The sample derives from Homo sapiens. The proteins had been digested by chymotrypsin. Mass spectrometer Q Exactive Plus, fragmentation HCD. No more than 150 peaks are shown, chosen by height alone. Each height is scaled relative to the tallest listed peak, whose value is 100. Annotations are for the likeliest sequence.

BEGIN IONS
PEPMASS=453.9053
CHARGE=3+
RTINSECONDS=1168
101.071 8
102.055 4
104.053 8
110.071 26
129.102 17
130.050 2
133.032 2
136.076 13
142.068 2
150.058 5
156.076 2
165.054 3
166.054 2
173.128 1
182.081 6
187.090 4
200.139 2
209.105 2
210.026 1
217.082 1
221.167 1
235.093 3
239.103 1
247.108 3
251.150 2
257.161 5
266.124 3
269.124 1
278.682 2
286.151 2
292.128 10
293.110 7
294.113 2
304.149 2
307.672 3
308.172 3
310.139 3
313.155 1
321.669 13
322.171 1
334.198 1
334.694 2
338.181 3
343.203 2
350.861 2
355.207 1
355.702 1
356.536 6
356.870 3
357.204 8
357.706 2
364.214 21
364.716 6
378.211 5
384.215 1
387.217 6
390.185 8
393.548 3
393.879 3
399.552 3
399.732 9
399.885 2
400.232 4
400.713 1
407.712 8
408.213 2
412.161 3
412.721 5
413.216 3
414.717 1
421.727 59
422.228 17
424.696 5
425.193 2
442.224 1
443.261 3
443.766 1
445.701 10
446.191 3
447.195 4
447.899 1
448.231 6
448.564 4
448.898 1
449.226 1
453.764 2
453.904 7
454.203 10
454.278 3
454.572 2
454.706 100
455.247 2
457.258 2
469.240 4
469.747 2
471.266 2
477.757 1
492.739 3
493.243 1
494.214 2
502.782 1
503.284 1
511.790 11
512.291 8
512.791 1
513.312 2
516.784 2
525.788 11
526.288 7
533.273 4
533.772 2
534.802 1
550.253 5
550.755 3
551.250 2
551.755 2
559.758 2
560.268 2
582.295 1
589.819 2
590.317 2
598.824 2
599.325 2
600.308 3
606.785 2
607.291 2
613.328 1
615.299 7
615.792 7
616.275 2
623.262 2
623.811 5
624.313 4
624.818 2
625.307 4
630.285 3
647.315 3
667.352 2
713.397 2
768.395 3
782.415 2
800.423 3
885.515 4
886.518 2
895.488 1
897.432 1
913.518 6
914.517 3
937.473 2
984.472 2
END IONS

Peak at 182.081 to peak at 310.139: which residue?
The two peaks differ by 128.058; this matches glutamine (Q), residue mass 128.059.

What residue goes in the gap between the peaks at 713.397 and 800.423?
A difference of 87.026 is observed; it matches serine (S), residue mass 87.032.

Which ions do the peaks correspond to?
- y1, 182.081
- y2, 310.139
- y3, 447.195
- y5, 647.315
- y9^2+, 559.758
- y10^2+, 623.811
- b4, 513.312
- b4^2+, 257.161
- b6, 713.397
- b6^2+, 357.204
- b7, 800.423
- b7^2+, 400.713
- b8, 913.518
- b8^2+, 457.258
- b9^2+, 525.788
- b10^2+, 589.819
- y2-H2O, 292.128
- y2-NH3, 293.110
- y5-NH3, 630.285
- y10-NH3^2+, 615.299
- b7-H2O, 782.415
- b8-H2O, 895.488
- b9-H2O^2+, 516.784
- a8, 885.515
- precursor-H2O^3+, 447.899
- precursor-NH3^3+, 448.231
- precursor^3+, 453.904
- SIH internal, 338.181
- KRD internal, 400.232
- KRDA internal, 471.266
- immonium Q, 101.071
- immonium E, 102.055
- immonium H, 110.071
- immonium Y, 136.076
- y2-NH3 M+1, 294.113
- b6^2+ M+1, 357.706
- precursor-NH3^3+ M+1, 448.564
- precursor-NH3^3+ M+2, 448.898
- b9^2+ M+1, 526.288
- b10^2+ M+1, 590.317
- y10^2+ M+1, 624.313
- y10^2+ M+2, 624.818
- a8 M+1, 886.518
- b8 M+1, 914.517

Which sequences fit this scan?
LKRDAESIHQY (confidence 0.99)